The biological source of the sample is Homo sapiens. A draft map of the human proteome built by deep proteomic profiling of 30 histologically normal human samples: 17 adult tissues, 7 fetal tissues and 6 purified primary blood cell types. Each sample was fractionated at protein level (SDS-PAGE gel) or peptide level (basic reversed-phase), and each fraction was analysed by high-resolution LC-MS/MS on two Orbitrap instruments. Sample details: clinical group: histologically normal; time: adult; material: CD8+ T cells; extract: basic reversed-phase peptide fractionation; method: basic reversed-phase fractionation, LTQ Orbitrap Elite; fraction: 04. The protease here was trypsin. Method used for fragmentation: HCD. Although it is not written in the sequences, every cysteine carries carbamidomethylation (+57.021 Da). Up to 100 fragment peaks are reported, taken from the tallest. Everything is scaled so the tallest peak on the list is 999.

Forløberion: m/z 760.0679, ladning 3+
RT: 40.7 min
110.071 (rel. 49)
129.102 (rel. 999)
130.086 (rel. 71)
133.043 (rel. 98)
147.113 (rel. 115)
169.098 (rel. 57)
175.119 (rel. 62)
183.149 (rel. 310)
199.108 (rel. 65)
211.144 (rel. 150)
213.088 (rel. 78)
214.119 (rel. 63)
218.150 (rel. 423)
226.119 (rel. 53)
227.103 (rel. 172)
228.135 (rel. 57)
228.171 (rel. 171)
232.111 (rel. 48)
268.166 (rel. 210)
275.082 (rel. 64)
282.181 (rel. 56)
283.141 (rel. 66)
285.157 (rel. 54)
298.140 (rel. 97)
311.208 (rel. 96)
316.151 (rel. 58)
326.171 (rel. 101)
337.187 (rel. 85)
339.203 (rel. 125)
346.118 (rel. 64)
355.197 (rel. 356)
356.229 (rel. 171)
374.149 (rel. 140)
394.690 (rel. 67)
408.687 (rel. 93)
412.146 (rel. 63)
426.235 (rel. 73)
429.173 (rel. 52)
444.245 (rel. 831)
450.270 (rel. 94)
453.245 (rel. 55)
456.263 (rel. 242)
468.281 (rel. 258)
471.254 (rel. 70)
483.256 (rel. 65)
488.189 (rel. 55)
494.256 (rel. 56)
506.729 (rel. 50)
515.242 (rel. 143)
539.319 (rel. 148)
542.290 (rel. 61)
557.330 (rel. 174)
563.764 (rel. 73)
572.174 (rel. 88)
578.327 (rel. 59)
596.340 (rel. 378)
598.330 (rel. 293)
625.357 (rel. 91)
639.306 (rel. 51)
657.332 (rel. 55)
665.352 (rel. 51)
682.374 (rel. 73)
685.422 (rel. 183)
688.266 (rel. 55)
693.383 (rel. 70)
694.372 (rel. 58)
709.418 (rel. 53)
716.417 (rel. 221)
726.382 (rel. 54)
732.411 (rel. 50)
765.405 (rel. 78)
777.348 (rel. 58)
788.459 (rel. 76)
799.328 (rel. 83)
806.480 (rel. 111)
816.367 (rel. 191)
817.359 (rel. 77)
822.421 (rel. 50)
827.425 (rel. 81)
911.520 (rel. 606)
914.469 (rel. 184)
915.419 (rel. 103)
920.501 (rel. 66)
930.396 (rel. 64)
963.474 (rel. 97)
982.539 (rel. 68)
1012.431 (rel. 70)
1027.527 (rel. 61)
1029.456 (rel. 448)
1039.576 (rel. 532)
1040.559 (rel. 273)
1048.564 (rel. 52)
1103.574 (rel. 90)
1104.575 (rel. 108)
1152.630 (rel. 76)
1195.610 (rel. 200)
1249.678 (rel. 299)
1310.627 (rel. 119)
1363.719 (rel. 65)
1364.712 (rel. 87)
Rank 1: VKQDANCVNPLGAPEKLPEAK 99%
Modifications: only the fixed ones
Elemental formula: C98H164N28O32S
Monoisotopic mass: 2277.1787 Da
Share of listed intensity explained: 54%
Cleavages seen: 15 of 20
From protein: Receptor-type tyrosine-protein phosphatase C (PTPRC, P08575)
Taxon: Homo sapiens
Residues the ladder does not order: V1-K2, N6-C7, G12-A13, P14-E15, P18-E19
Fragment assignments:
129.102	y1-H2O
130.086	y1-NH3
133.043	imm C(cam)
147.113	y1
211.144	b2-NH3
218.150	y2
226.119	int GAP
228.171	b2
268.166	int PLG
298.140	int APE
337.187	int PEK-H2O
339.203	b3-NH3
346.118	int ANC
355.197	int PEK
356.229	b3
374.149	int NCV
408.687	b7++
426.235	y4-H2O
429.173	int QDAN
444.245	y4
453.245	b4-H2O
456.263	y8++
468.281	int PEKL
471.254	b4
488.189	int NCVN
506.729	b9-NH3++
515.242	b9++
539.319	y5-H2O
542.290	b5
557.330	y5
563.764	b10++
625.357	y12++
639.306	b6-NH3
682.374	y13++
685.422	y6
694.372	int PEKLPE
816.367	b7
911.520	y8
1039.576	y10